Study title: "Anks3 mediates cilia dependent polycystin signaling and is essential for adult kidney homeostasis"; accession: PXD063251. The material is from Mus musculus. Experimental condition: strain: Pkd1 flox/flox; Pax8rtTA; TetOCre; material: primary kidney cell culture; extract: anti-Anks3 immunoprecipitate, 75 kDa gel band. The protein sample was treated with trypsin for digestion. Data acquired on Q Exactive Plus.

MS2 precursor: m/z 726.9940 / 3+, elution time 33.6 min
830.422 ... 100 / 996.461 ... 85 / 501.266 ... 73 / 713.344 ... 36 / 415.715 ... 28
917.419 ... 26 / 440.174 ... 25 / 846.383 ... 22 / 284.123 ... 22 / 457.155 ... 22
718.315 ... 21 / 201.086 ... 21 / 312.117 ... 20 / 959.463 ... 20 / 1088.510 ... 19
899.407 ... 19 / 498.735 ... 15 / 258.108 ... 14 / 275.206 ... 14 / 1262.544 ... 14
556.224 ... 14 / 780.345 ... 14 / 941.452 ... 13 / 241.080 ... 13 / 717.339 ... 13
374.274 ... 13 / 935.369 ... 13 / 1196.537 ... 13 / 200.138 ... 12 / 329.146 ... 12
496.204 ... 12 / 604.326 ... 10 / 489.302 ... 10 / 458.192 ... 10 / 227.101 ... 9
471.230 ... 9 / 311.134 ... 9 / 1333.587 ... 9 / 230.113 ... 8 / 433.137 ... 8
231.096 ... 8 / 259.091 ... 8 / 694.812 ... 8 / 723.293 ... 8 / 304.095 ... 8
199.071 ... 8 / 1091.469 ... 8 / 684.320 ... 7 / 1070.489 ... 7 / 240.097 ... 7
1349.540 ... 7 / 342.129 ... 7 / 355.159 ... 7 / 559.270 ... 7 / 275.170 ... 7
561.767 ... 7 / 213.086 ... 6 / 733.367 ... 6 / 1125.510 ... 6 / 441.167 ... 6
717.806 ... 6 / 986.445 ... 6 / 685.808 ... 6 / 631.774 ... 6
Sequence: AKTEESAEAC[+71.0371]EEPEDDVKK 90%
Molecular formula: C88H143N23O39S | Calculated monoisotopic mass: 2177.9634 Da | Precursor mass error: -1.5 ppm | Share of listed intensity explained: 45% | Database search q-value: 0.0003 | Organism: Mus musculus
Ion assignments: 275.206 y2, 374.274 y3, 489.302 y4, 604.326 y5, 733.367 y6, 830.422 y7, 415.715 y7++, 959.463 y8, 1088.510 y9, 1262.544 y10, 631.774 y10++, 1333.587 y11, 200.138 b2, 559.270 b5, 717.339 b7, 846.383 b8, 917.419 b9, 1091.469 b10, 1349.540 b12, 941.452 y8-H2O, 471.230 y8-H2O++, 1070.489 y9-H2O, 899.407 b9-H2O, 342.129 PED internal, 433.137 C[+71.0371]EE internal, 457.155 PEDD internal, 556.224 PEDDV internal, 684.320 PEDDVK internal